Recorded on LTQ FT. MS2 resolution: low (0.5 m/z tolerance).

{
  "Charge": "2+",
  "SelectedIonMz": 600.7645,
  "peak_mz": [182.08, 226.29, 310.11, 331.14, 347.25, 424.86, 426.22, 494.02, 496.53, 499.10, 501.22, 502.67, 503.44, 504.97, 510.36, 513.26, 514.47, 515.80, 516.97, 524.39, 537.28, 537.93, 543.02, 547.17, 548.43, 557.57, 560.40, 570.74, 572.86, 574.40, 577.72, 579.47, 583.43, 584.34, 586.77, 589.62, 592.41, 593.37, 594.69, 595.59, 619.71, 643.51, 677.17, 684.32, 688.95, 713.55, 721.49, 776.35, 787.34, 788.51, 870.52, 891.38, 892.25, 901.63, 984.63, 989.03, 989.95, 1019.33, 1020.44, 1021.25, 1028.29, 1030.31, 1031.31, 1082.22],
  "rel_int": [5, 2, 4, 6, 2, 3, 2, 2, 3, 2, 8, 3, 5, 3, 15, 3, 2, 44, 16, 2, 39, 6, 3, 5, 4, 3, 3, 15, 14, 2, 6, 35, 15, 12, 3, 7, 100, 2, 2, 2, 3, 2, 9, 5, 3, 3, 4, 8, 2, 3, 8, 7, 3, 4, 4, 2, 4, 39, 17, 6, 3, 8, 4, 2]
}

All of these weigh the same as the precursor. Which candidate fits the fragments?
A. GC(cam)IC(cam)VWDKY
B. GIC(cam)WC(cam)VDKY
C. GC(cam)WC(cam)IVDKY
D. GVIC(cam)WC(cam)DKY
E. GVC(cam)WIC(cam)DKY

Best fit: B
Matched b and y ion counts: 9 for A, 15 for B, 9 for C, 7 for D and 8 for E.

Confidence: high
Peak assignments: {"182.08": "y1", "310.11": "y2", "331.14": "b3", "510.36": "b8(2+)", "515.80": "y7(2+)", "524.39": "y4", "677.17": "b5", "684.32": "y5", "776.35": "b6", "870.52": "y6", "891.38": "b7", "892.25": "b7 iso1", "1019.33": "b8", "1020.44": "b8 iso1", "1030.31": "y7", "1031.31": "y7 iso1"}